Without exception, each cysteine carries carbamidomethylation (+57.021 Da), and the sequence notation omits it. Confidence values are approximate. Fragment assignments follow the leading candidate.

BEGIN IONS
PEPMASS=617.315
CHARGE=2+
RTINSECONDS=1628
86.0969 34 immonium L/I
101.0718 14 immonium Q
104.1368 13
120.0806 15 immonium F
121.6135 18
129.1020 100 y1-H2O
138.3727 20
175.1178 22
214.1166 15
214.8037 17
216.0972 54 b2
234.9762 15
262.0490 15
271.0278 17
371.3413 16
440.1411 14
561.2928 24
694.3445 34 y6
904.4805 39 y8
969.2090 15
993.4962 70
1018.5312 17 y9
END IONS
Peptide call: TNNPIFQNASK - fairly high, 90%
Modifications: none; Monoisotopic mass: 1232.6149 Da; Share of listed intensity explained: 51%; Cleavages seen: 3 of 10; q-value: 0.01; Protein match: Tricalbin (ASPBRDRAFT_34995, A0A1L9U4F8); Location: 649-659; Species: Aspergillus brasiliensis; Measured neutral mass: 1232.615 Da; Order not shown by the fragments: T1-N2, P4-I5, F6-K11

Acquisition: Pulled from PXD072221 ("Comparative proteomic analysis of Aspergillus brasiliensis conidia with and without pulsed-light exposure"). Biological source: Aspergillus brasiliensis CBS 101740. Experimental condition: strain: CBS 101740; material: conidia; treatment: pulsed light; dose: 1.24 J/cm2. Proteolytic enzyme: trypsin. What were the spectra measured on? Q Exactive HF.